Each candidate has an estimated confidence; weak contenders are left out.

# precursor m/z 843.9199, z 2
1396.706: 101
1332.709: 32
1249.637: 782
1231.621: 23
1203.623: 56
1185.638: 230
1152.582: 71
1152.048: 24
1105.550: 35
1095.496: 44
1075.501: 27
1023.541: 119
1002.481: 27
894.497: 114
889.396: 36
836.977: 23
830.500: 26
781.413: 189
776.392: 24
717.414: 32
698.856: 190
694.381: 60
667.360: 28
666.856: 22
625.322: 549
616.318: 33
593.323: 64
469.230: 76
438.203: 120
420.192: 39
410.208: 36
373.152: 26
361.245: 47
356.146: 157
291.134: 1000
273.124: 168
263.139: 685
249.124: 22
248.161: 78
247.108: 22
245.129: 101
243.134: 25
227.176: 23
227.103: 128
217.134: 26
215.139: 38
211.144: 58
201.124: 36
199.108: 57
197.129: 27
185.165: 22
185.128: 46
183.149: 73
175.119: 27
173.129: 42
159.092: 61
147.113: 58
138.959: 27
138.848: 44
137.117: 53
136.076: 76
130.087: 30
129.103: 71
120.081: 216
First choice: [Acetyl]-TFFPEEISSM[Oxidation]VLTK (0.75)
Precursor neutral mass: 1685.825 Da
Ions assigned: 120.08 is imm. F, 129.10 is y1-H2O, 130.09 is y1-NH3, 147.11 is y1, 173.13 is internal-IS-CO, 197.13 is internal-LT-H2O, 199.11 is internal-PE-CO, 201.12 is internal-IS, 215.14 is internal-LT, 217.13 is internal-FP-CO, 227.10 is internal-PE, 243.13 is internal-EI, 245.13 is internal-FP, 248.16 is y2, 263.14 is a2, 273.12 is b2-H2O, 291.13 is b2, 356.15 is internal-PEE, 361.25 is y3, 410.21 is a3, 420.19 is b3-H2O, 438.20 is b3, 469.23 is internal-PEEI, 593.32 is y11-CH4SO++, 616.32 is y11-H2O++, 625.32 is y11++, 666.86 is y12-CH4SO++, 667.36 is y12-CH4SO++ M+1, 694.38 is y6, 698.86 is y12++, 717.41 is y7-CH4SO, 781.41 is y7, 830.50 is y8-CH4SO, 894.50 is y8, 1023.54 is y9, 1152.58 is y10, 1185.64 is y11-CH4SO, 1231.62 is y11-H2O, 1249.64 is y11, 1332.71 is y12-CH4SO, 1396.71 is y12

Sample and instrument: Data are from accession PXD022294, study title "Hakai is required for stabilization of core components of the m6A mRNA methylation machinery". Species of origin: Drosophila melanogaster. Sample details: strain: S2R+; material: cells; silac mix: Hakai knockdown (heavy) vs lacZ control knockdown (light), forward. The proteins were cleaved with trypsin. Recorded with HCD fragmentation (instrument: Q Exactive Plus).